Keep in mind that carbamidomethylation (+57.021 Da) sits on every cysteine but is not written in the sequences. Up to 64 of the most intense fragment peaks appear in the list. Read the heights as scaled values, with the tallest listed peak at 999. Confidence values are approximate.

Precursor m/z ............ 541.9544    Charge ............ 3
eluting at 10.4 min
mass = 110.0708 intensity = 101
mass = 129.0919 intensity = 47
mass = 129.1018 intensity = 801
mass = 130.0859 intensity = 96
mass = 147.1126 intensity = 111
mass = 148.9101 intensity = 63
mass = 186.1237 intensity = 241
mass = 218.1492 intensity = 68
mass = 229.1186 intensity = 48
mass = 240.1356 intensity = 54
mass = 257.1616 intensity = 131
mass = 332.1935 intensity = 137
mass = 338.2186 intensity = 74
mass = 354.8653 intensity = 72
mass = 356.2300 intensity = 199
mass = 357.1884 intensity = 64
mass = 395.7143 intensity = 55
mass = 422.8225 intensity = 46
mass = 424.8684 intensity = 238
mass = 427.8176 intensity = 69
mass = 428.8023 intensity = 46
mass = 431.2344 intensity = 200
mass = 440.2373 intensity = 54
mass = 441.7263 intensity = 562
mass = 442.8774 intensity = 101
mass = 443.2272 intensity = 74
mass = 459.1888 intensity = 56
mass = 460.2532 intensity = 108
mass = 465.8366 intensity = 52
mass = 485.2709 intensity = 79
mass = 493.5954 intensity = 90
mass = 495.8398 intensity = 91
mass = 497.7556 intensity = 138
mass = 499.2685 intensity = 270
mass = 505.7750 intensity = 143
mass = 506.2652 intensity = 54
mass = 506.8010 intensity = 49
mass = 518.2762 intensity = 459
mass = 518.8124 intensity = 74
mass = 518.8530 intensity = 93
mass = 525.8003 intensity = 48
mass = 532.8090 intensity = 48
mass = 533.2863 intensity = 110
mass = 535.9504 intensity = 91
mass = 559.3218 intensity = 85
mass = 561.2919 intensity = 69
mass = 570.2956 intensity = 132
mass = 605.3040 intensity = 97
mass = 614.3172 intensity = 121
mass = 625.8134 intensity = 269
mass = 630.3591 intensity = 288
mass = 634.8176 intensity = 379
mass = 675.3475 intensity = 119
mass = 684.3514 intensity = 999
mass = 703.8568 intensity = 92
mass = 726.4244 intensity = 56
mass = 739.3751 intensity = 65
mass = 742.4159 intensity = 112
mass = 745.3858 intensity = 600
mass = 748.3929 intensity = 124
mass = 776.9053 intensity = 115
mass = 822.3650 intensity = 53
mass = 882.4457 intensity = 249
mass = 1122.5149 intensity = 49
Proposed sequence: AGKVEEKHDAVQGGAK, probability 99%
Modifications: none; Cleavages seen: 15 of 15; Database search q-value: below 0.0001; Observed mass: 1622.841 Da; Stretches of unproven order: none
Identified fragments: 147.1126 -> y1, 218.1492 -> y2, 332.1935 -> y4, 460.2532 -> y5, 559.3218 -> y6, 630.3591 -> y7, 745.3858 -> y8, 882.4457 -> y9, 441.7263 -> y9 2+, 505.7750 -> y10 2+, 570.2956 -> y11 2+, 634.8176 -> y12 2+, 684.3514 -> y13 2+, 748.3929 -> y14 2+, 499.2685 -> y14 3+, 776.9053 -> y15 2+, 518.2762 -> y15 3+, 257.1616 -> b3, 356.2300 -> b4, 485.2709 -> b5, 614.3172 -> b6, 742.4159 -> b7, 440.2373 -> b8 2+, 497.7556 -> b9 2+, 675.3475 -> b13 2+, 703.8568 -> b14 2+, 739.3751 -> b15 2+, 129.1018 -> y1-H2O, 130.0859 -> y1-NH3, 443.2272 -> y5-NH3, 561.2919 -> y11-H2O 2+, 625.8134 -> y12-H2O 2+, 240.1356 -> b3-NH3, 338.2186 -> b4-H2O, 431.2344 -> b8-H2O 2+, 535.9504 -> precursor-H2O 3+, 186.1237 -> int(GK), 229.1186 -> int(VE), 110.0708 -> immonium H

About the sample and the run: Species sampled: Toxoplasma gondii ME49. Cleaved with trypsin. Spectra from Orbitrap Eclipse.